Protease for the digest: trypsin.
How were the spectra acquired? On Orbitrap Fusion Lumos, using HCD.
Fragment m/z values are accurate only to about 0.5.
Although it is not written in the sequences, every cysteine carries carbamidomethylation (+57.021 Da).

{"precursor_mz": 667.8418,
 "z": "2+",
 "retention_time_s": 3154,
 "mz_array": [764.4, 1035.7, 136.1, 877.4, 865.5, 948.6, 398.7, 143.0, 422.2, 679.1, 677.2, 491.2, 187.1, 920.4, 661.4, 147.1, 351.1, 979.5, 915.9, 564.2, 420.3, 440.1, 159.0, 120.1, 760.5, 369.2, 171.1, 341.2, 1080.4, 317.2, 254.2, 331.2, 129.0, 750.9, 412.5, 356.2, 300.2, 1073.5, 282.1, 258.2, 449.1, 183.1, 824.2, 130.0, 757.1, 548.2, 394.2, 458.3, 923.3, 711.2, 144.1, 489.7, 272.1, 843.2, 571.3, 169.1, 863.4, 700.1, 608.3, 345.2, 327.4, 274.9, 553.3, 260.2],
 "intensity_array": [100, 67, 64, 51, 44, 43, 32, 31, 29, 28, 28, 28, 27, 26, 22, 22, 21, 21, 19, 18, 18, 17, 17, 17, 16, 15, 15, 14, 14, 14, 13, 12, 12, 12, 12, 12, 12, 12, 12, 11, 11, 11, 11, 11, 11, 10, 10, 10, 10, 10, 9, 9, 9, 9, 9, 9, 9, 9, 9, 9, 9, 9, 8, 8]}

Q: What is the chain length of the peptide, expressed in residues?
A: 12 residues in total.

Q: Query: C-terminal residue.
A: Lysine (K).

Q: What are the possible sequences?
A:
  EGLSALSWACLK	0.99

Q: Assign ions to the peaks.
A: 147.1 -> y1, 260.2 -> y2, 420.3 -> y3, 491.2 -> y4, 677.2 -> y5, 764.4 -> y6, 877.4 -> y7, 948.6 -> y8, 1035.7 -> y9, 187.1 -> b2, 300.2 -> b3, 458.3 -> b5, 571.3 -> b6, 129.0 -> y1-18, 169.1 -> b2-18, 282.1 -> b3-18, 369.2 -> b4-18, 440.1 -> b5-18, 553.3 -> b6-18, 272.1 -> a3

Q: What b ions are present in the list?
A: b2, b3, b5 and b6.

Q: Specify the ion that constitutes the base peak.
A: The m/z 764.4 peak is y6, meaning the last 6 residues (SWACLK), charge 1+.

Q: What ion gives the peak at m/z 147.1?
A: The ion y1 gives the peak at m/z 147.1; it corresponds to the last residue (K), charge 1+.

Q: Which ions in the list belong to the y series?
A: y1, y2, y3, y4, y5, y6, y7, y8 and y9.